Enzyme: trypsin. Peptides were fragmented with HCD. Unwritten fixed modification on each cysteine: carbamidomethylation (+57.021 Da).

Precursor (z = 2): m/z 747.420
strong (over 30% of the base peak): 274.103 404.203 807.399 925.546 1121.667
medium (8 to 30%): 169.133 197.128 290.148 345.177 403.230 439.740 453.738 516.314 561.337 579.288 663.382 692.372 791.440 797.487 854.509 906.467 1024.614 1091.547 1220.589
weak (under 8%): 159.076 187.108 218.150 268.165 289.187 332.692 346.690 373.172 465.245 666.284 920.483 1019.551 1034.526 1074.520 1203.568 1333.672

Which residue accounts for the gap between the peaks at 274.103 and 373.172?
The spacing comes out at 99.069. That corresponds to valine (V), residue mass 99.068.

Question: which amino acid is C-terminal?
Arginine [R].

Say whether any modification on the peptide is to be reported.
No, there is none to report.

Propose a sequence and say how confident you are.
- SADVPVAGPGEILIR (very strong, 99%)

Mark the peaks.
159.076 (b2), 268.165 (int(PVA)), 274.103 (b3), 345.177 (a4), 373.172 (b4), 561.337 (y11++), 797.487 (y7), 854.509 (y8), 925.546 (y9), 1024.614 (y10), 1121.667 (y11)

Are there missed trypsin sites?
Count: 0.

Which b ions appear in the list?
b2, b3 and b4.

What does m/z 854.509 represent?
Ion: y8. m/z: 854.509. Corresponds to the last 8 residues (GPGEILIR), charge 1+.